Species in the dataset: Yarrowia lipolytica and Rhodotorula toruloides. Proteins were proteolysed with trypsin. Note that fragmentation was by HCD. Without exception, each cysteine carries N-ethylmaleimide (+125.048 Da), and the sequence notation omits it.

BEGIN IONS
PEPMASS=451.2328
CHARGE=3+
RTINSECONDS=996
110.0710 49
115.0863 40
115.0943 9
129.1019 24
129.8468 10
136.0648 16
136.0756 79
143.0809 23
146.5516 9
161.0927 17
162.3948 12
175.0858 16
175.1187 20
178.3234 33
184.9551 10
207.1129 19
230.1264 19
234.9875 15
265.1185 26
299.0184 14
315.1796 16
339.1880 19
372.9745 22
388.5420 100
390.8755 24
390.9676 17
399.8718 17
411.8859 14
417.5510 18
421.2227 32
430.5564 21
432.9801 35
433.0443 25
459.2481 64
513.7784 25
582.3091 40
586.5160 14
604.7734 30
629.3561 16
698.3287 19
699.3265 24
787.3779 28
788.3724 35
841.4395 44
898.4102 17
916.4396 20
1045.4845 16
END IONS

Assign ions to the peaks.
y1 at 175.1187 | y3 at 459.2481 | y3^2 at 230.1264 | y5 at 629.3561 | y5^2 at 315.1796 | y7 at 841.4395 | y7^2 at 421.2227 | y9^2 at 513.7784 | y10^2 at 582.3091 | y10^3 at 388.5420 | y11^3 at 417.5510 | a2 at 161.0927 | H immonium at 110.0710

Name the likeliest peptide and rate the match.
TSHGKPDAVHFR
Estimated probability: 0.99
Alternative assignments: none close